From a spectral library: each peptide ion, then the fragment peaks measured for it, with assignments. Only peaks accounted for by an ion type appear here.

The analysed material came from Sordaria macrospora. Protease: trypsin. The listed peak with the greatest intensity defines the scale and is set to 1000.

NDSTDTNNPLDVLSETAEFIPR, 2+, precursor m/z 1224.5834
175.119   90 <y_1>, 217.082   17 <internal-TD>,
230.076   97 <b_2>, 255.145   24 <y_2-NH3>,
272.172   609 <y_2>, 299.100   27 <b_3-H2O>,
326.171   21 <internal-PLD>, 385.255   193 <y_3>,
400.146   44 <b_4-H2O>, 440.215   16 <internal-NPLD>,
445.168   26 <internal-DTNN>, 515.177   21 <b_5-H2O>,
532.324   195 <y_4>, 533.184   50 <b_5>,
616.222   54 <b_6-H2O>, 617.210   18 <b_6-NH3>,
634.231   72 <b_6>, 661.366   143 <y_5>,
730.266   43 <b_7-H2O>, 731.246   40 <b_7-NH3>,
732.403   141 <y_6>, 748.276   50 <b_7>,
833.450   312 <y_7>, 844.308   28 <b_8-H2O>,
845.290   186 <b_8-NH3>, 862.318   120 <b_8>,
962.499   139 <y_8>, 1049.526   694 <y_9>,
1055.434   37 <b_10-NH3>, 1162.611   709 <y_10>,
1261.678   391 <y_11>, 1286.552   25 <b_12>,
1376.706   368 <y_12>, 1569.807   67 <y_14-NH3>,
1586.847   564 <y_14>, 1587.841   1000 <y_14 13C>,
1683.868   18 <y_15-NH3>, 1700.895   150 <y_15>,
1701.898   178 <y_15 13C>, 1814.934   90 <y_16>,
1815.937   117 <y_16 13C>
Probability: 0.99